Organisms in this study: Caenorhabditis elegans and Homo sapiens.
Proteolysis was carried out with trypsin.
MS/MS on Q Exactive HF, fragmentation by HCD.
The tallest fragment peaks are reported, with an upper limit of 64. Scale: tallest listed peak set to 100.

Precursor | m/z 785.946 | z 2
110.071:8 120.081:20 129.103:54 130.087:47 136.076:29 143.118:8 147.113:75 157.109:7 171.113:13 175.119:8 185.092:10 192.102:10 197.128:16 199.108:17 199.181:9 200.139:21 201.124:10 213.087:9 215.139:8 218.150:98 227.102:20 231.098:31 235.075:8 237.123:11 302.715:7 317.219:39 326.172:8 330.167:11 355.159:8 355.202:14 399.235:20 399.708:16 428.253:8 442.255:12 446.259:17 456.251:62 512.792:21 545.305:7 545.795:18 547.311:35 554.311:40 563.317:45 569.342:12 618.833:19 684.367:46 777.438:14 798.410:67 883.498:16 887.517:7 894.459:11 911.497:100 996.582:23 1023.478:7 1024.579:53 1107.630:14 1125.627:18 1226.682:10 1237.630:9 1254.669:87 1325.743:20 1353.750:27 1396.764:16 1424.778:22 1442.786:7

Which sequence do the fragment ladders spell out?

Taking the precursor at m/z 785.946 with its charge of 2+, we get a neutral mass of 1569.877 Da.

Stepping through the y ions from the C-terminus, beginning from water plus a proton (19.018):
y1 147.113: +128.095 = K
y2 218.150: +71.037 = A
y3 317.219: +99.069 = V
y4 446.259: +129.040 = E
y5 547.311: +101.052 = T
y? 887.517: +340.206 = residues left unassigned
How far from the last y ion to MH+? 683.37 = residues left unassigned

b ladder (N-terminus first), start = proton (1.007):
b? 399.235: +398.228 = residues left unassigned
b? 569.342: +170.107 = possibly A + V, or G + L/I
b? 684.367: +115.025 = D
b? 798.410: +114.043 = N
b? 911.497: +113.087 = L/I
b? 1024.579: +113.082 = L/I
b? 1125.627: +101.048 = T
b? 1254.669: +129.042 = E
b? 1353.750: +99.081 = V
b? 1424.778: +71.028 = A
Step from the final b ion to the whole peptide (MH+ - H2O): 128.10 = K

Partial sequence: <398.228><170.107>DNLLTEVAK. L is written for L/I.

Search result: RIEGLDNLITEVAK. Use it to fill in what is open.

RIE accounts for the 398.228 gap (calc. 398.228).
GL accounts for the 170.107 gap (calc. 170.106).
Total: 1569.873 Da calculated, 1569.877 Da from the precursor.

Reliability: 99%
Peak identities: y1-H2O+ 129.103, y1-NH3+ 130.087, internal GL-CO 143.118, y1+ 147.113, internal GL 171.113, internal IT-H2O 197.128, y2-H2O+ 200.139, y2-NH3+ 201.124, internal TE-H2O 213.087, internal IT 215.139, y2+ 218.150, internal TE 231.098, y3+ 317.219, internal TEV 330.167, b3+ 399.235, b7++ 399.708, y4-H2O+ 428.253, y4+ 446.259, b9++ 512.792, y5+ 547.311, b10-H2O++ 554.311, b10++ 563.317, b5+ 569.342, b11-H2O++ 618.833, b6+ 684.367, p-NH3++ 777.438, b7+ 798.410, a8+ 883.498, y8+ 887.517, b8-NH3+ 894.459, b8+ 911.497, a9+ 996.582, b9+ 1024.579, b10+ 1125.627, a11+ 1226.682, b11+ 1254.669, a12+ 1325.743, b12+ 1353.750, y13-H2O+ 1396.764, b13+ 1424.778